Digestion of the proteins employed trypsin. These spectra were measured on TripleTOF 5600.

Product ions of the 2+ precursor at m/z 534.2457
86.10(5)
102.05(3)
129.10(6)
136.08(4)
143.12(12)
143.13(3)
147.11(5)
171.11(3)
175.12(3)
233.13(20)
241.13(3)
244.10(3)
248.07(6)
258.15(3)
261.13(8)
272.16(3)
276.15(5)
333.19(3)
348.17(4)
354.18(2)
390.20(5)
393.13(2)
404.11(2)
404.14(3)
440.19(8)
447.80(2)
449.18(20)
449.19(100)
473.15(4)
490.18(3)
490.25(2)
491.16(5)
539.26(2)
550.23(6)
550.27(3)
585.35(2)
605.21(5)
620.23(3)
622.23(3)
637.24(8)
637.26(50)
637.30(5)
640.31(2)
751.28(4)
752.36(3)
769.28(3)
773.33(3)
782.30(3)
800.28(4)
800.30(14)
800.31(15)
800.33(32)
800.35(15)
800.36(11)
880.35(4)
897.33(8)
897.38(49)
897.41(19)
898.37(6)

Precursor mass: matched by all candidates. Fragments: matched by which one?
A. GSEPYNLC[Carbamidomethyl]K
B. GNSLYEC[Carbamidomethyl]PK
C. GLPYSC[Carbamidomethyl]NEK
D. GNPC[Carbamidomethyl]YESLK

Selected: C, GLPYSC[Carbamidomethyl]NEK. How many b and y ions match? 1 for A, 1 for B, 9 for C and 1 for D.

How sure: 0.99
Peak labels: 86.10 [L/I immonium], 129.10 [y1-H2O], 136.08 [Y immonium], 143.12 [a2], 147.11 [y1], 171.11 [b2], 233.13 [int(PY-CO)], 244.10 [int(NE)], 258.15 [y2-H2O], 261.13 [int(PY)], 276.15 [y2], 390.20 [y3], 440.19 [y7-H2O^2+], 449.19 [y7^2+], 491.16 [int(SC[Carbamidomethyl]NE)], 550.23 [y4], 620.23 [y5-NH3], 622.23 [int(PYSC[Carbamidomethyl]N)], 637.26 [y5], 751.28 [int(PYSC[Carbamidomethyl]NE)], 800.33 [y6], 880.35 [y7-NH3], 897.38 [y7]